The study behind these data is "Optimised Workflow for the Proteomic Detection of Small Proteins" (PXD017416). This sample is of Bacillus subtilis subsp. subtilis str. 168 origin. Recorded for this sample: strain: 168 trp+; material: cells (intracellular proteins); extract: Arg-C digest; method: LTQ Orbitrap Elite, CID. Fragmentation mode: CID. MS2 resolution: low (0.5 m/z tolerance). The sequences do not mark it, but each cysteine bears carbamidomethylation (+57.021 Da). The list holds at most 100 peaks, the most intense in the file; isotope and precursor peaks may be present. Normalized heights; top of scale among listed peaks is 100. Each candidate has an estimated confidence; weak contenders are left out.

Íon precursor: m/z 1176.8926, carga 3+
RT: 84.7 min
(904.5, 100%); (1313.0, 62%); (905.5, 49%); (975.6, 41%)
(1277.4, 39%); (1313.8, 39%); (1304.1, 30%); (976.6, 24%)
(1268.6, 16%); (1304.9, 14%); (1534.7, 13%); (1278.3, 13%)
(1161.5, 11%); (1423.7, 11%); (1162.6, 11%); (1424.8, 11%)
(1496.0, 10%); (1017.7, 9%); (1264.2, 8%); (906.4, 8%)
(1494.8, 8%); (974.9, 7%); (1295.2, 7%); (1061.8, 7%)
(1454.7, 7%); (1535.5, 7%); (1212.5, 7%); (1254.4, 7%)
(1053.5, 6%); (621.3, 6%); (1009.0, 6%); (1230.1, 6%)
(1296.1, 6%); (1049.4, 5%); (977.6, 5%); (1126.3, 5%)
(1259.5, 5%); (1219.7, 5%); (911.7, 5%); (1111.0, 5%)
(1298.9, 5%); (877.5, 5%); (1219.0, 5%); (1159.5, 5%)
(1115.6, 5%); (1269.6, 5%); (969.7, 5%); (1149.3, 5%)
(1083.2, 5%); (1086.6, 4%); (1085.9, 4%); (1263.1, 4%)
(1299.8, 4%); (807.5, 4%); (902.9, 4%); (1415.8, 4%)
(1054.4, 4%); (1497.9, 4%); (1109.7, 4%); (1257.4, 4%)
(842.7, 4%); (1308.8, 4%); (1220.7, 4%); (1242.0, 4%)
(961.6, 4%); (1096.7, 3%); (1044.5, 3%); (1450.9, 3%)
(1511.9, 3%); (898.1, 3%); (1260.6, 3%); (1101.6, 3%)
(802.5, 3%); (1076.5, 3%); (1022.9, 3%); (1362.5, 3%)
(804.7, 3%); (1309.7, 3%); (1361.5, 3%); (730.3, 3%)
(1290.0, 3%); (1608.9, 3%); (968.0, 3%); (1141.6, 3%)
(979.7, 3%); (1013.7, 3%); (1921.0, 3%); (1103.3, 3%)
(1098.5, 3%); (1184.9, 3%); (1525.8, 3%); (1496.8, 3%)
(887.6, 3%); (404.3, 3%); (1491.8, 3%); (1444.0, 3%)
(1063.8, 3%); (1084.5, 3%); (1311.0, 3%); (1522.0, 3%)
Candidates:
1. AIVKATDQ(deam)SFSAETSEGVVLADFWAPWCGPCK | likely
Matched peaks:
- 404.3: y3
- 621.3: y5
- 807.5: y6
- 904.5: y7
- 975.6: y8
- 1161.5: y9
- 1308.8: y10
- 1423.7: y11
- 1494.8: y12
- 1415.8: y25 2+
- 1450.9: b14
- 961.6: b19 2+
- 1277.4: b24 2+
- 1313.0: b25 2+
- 1534.7: b28 2+
- 1268.6: b24-H2O 2+
- 1304.1: b25-H2O 2+
- 905.5: y7 isotope
- 976.6: y8 isotope
- 1309.7: y10 isotope
- 1424.8: y11 isotope